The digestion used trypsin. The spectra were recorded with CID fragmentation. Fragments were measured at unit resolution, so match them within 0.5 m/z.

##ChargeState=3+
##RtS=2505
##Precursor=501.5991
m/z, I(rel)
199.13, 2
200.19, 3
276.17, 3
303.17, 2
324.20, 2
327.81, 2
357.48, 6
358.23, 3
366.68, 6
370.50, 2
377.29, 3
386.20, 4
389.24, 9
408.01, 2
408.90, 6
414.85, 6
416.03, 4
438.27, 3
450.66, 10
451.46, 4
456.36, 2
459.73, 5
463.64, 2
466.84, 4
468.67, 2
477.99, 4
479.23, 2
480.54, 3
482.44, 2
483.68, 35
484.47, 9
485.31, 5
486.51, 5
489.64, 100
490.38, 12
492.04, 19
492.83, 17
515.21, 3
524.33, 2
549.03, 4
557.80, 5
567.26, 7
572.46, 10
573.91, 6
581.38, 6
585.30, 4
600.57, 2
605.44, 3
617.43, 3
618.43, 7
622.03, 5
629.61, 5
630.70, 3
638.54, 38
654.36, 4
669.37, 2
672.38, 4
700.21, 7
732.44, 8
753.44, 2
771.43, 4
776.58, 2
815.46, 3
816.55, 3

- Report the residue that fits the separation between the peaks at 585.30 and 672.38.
  The step is 87.08; serine (S) has residue mass 87.03 and matches it.

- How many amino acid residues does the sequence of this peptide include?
  It has 13 residues.

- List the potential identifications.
  ELVNESVNQTLTR - 99%

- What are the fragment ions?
  276.17 is y(2), 389.24 is y(3), 450.66 is y(8)-H2O^2, 456.36 is b(4), 490.38 is y(4), 572.46 is y(10)-H2O^2, 585.30 is b(5), 618.43 is y(5), 672.38 is b(6), 732.44 is y(6), 771.43 is b(7)

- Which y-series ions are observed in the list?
  y2, y3, y4, y5 and y6.

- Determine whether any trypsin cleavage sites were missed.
  Count: 0.

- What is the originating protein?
  Multifunctional fusion protein (secD, A0A1M6EX27, Butyrivibrio fibrisolvens), residues 686 to 698.

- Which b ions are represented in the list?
  b4, b5, b6 and b7.